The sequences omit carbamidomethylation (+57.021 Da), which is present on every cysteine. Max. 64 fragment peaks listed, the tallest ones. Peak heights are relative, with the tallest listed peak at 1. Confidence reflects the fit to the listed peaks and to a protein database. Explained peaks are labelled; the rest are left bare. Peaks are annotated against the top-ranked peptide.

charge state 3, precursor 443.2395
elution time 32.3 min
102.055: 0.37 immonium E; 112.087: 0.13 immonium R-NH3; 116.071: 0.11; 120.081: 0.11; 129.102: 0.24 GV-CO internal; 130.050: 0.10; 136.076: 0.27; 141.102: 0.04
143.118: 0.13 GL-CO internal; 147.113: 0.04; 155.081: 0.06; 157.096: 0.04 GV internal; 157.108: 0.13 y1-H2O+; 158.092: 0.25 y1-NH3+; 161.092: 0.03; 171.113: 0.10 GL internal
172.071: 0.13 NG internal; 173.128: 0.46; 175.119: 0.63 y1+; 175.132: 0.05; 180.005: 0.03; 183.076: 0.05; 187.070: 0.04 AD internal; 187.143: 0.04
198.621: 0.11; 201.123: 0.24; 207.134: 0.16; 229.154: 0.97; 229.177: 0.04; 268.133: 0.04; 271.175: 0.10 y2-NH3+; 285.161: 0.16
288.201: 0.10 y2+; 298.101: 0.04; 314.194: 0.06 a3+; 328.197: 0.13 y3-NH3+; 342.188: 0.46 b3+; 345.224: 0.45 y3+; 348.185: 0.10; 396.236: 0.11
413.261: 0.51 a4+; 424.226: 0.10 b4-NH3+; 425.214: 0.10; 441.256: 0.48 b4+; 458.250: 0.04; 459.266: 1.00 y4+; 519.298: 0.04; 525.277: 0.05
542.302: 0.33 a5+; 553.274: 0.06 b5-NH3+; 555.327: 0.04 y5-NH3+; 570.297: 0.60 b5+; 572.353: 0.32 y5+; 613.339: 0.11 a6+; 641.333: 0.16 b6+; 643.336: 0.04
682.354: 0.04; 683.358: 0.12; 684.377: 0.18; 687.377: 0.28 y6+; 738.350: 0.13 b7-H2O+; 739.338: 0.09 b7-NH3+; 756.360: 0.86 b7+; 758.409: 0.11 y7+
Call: RQGVEADINGLR
Certainty: 99%
PTMs: none | Elemental formula: C54H94N20O19 | Calculated monoisotopic mass: 1326.7004 Da | Share of listed intensity explained: 69% | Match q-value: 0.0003 | Observed mass: 1326.697 Da | Order taken from the database: R1-G3

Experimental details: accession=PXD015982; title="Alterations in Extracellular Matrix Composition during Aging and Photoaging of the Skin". This sample is of Homo sapiens origin. The peptides come from proteins digested with trypsin. Instrument = LTQ Orbitrap Velos.